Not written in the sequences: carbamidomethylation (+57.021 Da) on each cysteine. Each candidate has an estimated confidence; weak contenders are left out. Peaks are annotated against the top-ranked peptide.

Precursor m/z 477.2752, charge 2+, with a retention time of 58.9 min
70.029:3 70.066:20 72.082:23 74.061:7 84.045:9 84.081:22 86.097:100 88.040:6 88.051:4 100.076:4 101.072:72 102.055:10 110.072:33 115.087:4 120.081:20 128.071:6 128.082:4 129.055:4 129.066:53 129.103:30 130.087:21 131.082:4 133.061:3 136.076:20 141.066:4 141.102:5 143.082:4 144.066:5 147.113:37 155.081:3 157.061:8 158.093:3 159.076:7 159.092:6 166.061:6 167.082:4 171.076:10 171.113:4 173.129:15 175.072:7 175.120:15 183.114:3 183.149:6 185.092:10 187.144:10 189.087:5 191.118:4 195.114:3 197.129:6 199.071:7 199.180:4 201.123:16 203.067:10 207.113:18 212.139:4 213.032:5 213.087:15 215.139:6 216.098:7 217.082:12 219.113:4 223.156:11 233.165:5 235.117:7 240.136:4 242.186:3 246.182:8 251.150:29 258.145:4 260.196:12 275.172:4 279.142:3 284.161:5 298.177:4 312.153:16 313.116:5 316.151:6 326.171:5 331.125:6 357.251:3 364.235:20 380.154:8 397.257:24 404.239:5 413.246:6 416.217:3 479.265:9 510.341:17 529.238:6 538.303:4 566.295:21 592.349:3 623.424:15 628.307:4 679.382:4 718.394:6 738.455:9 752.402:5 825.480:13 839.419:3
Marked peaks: imm(K-NH3) = 84.081, imm(L/I) = 86.097, imm(D) = 88.040, a2 = 101.072, imm(H) = 110.072, b2 = 129.066, y1-H2O = 129.103, y1-NH3 = 130.087, y1 = 147.113, b3 = 216.098, y2-H2O = 242.186, y2 = 260.196, b4-H2O = 313.116, internal-SDI = 316.151, b4 = 331.125, internal-IIH = 364.235, y3 = 397.257, y7-H2O²⁺ = 404.239, y7²⁺ = 413.246, internal-DIIH = 479.265, y4 = 510.341, y5 = 623.424, y6 = 738.455, y7 = 825.480
Candidate: GASDIIHIK, 0.99
Elemental formula: C42H72N12O13
Calculated monoisotopic mass: 952.5342 Da
Precursor mass error: +1.7 ppm
Bonds covered: 7 of 8
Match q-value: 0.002
From protein: Small ribosomal subunit protein eS4 (rps-4, Q9N3X2)
Location: 202-210
Neutral mass: 952.536 Da
Specificity: one end was not made by the enzyme
Stretches of unproven order: G1-A2

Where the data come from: The study's record names Caenorhabditis elegans and Homo sapiens. Cleaved with trypsin. Mass spectrometer Q Exactive HF, fragmentation HCD.